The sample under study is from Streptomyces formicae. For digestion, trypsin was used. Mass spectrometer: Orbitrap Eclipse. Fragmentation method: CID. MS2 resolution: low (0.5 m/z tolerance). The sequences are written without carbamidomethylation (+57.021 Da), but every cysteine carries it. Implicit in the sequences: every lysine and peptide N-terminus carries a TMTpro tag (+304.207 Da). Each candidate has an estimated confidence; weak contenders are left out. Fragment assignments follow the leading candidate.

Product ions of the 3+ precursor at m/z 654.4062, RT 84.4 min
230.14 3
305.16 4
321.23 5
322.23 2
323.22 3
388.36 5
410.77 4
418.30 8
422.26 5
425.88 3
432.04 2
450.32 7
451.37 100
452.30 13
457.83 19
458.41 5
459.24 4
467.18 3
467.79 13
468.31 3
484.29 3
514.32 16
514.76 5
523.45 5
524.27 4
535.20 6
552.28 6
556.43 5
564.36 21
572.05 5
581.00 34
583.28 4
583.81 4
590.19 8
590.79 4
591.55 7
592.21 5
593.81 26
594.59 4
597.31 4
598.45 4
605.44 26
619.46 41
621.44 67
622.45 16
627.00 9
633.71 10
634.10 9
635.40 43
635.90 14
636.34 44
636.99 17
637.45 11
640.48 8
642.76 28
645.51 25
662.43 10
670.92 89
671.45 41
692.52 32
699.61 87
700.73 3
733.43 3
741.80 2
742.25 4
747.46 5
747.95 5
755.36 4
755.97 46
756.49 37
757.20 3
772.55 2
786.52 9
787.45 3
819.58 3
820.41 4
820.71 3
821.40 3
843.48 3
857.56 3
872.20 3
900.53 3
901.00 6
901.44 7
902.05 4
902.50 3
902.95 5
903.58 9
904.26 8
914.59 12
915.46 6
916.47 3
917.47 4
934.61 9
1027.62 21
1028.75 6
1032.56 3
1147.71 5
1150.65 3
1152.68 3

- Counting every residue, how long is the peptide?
  Number of residues: 14.

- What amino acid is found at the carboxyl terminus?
  It is lysine (K).

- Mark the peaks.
  b1 = 418.30 | y1 = 451.37 | y1 13C = 452.30 | b7++ = 457.83 | y6++ = 467.79 | b8++ = 514.32 | y2 = 564.36 | y3 = 621.44 | y3 13C = 622.45 | b10++ = 635.40 | b11++ = 670.92 | y4 = 692.52 | b12++ = 699.61 | b13++ = 755.97 | y13++ = 772.55 | b5 = 786.52 | b5 13C = 787.45 | b6 = 843.48 | b7 = 914.59 | b7 13C = 915.46 | y6 = 934.61 | b8 = 1027.62 | b8 13C = 1028.75

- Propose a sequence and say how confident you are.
  #1 ITGPLGAINQAGLK | 0.99

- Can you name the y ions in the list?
  y1, y2, y3, y4, y6 and y13.

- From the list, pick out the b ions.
  b1, b5, b6, b7, b8, b10, b11, b12 and b13.